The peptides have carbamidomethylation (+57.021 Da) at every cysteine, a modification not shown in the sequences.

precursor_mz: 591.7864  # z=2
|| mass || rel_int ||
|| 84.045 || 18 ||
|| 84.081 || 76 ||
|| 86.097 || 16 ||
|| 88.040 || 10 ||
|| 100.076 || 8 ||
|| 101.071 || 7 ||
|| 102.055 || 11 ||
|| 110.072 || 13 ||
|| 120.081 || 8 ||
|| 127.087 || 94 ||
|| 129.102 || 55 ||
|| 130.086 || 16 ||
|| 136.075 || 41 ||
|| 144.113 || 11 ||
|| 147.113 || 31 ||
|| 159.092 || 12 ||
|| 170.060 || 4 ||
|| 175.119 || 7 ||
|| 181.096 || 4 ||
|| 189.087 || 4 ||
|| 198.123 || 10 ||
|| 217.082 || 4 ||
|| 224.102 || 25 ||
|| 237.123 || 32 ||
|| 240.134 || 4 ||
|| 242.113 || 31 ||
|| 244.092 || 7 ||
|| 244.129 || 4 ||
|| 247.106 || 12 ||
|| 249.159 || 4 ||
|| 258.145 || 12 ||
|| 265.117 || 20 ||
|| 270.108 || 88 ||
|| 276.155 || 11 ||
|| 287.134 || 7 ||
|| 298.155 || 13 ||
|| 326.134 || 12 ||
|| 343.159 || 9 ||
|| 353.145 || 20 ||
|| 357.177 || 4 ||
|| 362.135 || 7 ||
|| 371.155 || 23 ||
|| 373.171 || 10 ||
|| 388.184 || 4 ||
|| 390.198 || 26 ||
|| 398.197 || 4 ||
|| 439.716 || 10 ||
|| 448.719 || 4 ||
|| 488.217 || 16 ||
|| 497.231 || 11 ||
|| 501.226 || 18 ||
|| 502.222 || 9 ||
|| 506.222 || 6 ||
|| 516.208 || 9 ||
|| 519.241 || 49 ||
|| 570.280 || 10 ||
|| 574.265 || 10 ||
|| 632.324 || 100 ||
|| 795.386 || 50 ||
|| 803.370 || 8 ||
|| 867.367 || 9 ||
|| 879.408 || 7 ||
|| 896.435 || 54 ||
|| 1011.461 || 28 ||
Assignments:
* 84.045 = imm E-18
* 84.081 = imm K-17
* 86.097 = imm L/I
* 88.040 = imm D
* 102.055 = imm E
* 129.102 = y1-18
* 130.086 = y1-17
* 136.075 = imm Y
* 144.113 = a1
* 147.113 = y1
* 189.087 = internal-DT-28
* 217.082 = internal-DT
* 237.123 = internal-TY-28
* 244.092 = internal-EN
* 247.106 = internal-TY-18
* 258.145 = y2-18
* 265.117 = internal-TY
* 270.108 = b2-17
* 276.155 = y2
* 287.134 = b2
* 357.177 = internal-IEN
* 371.155 = b3-17
* 373.171 = y3-17
* 388.184 = b3
* 390.198 = y3
* 398.197 = y6^2+
* 439.716 = y7-18^2+
* 448.719 = y7^2+
* 497.231 = y8-18^2+
* 501.226 = y4-18
* 519.241 = y4
* 632.324 = y5
* 795.386 = y6
* 879.408 = y7-17
* 896.435 = y7
* 1011.461 = y8
Matches:
#1 (carb)-KDTYIENEK (prob. 99%)
Mods: carbamylation on the N-terminus
Elemental formula: C50H79N13O20
Error: +1.5 ppm
Share of listed intensity explained: 70%
Cleavages seen: 8 of 8
Source protein: Dolichyl-diphosphooligosaccharide--protein glycosyltransferase subunit 1 (RPN1, P04843)
Protein positions: 579-587
Order not shown by the fragments: none

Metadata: Origin (species): Homo sapiens. Digestion of the proteins employed trypsin. Fragmentation: HCD.